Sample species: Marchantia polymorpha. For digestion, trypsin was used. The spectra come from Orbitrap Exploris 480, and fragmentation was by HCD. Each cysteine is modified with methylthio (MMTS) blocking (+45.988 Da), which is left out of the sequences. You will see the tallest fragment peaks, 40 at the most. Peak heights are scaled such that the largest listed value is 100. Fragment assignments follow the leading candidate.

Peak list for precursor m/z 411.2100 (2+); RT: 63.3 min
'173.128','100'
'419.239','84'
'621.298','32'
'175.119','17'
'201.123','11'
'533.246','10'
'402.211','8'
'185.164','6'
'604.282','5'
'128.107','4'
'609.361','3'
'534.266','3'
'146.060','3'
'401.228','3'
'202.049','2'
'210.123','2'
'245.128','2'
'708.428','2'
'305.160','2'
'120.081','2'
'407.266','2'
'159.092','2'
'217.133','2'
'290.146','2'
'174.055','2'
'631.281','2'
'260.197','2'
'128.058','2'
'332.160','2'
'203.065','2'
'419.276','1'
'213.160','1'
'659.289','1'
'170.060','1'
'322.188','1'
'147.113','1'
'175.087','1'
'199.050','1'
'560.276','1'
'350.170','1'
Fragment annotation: 175.119 (y1 +R), 322.188 (y2 +F), 419.239 (y3 +P), 534.266 (y4 +D), 621.298 (y5 +S), 201.123 (b2 +SL), 305.160 (y2-NH3), 401.228 (y3-H2O), 173.128 (a2), 203.065 (int SD), 217.133 (int PF-CO), 245.128 (int PF), 120.081 (imm F)
Best hit: SLSDPFR (0.98)
Formula: C36H56N10O12
Calculated mass: 820.4079 Da
Mass error: -3.0 ppm
Bond coverage: 5 of 6
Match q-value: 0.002
Protein's organism: Marchantia polymorpha
Neutral mass: 820.405 Da
Residues whose order the peaks leave open: S1-L2